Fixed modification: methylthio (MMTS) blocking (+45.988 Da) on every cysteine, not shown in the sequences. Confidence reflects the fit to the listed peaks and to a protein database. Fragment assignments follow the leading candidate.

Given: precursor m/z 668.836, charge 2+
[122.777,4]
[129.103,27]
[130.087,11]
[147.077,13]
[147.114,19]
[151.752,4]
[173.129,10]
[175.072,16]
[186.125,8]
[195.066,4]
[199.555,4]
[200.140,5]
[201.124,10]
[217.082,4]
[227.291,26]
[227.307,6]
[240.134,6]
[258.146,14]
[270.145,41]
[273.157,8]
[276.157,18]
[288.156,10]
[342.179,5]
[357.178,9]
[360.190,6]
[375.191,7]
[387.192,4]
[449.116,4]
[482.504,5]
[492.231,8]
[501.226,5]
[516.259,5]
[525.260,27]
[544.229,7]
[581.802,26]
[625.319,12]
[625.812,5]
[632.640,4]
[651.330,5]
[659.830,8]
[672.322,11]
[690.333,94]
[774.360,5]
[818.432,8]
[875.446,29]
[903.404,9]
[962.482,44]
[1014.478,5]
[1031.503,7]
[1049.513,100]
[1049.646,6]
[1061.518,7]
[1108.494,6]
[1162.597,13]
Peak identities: 129.103 -> y1-H2O, 130.087 -> y1-NH3, 147.077 -> a2, 147.114 -> y1, 173.129 -> int. SI-CO, 175.072 -> b2, 186.125 -> int. GK, 201.124 -> int. SI, 217.082 -> int. SE, 258.146 -> y2-H2O, 270.145 -> b3-H2O, 273.157 -> int. SGK, 276.157 -> y2, 288.156 -> b3, 357.178 -> b4-H2O, 360.190 -> int. SSGK, 375.191 -> b4, 387.192 -> y3-H2O, 492.231 -> y4, 501.226 -> b6-H2O, 516.259 -> y10-H2O^2, 525.260 -> y10^2, 544.229 -> int. PTSEE, 581.802 -> y11^2, 625.319 -> y12^2, 659.830 -> parent-H2O^2, 672.322 -> y6-H2O, 690.333 -> y6, 818.432 -> y7, 875.446 -> y8, 962.482 -> y9, 1031.503 -> y10-H2O, 1049.513 -> y10, 1061.518 -> b11, 1162.597 -> y11
Call: SSISSGKPTSEEK
How sure: 0.99
Next best: -
Formula: C54H93N15O24
Calculated monoisotopic mass: 1335.6518 Da
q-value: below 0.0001
Neutral mass: 1335.657 Da

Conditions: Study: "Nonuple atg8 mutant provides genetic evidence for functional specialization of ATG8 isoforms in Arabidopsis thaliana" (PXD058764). The sample under study is from Arabidopsis thaliana. Proteins were digested with trypsin. Instrument = Orbitrap Exploris 480; fragmentation = HCD.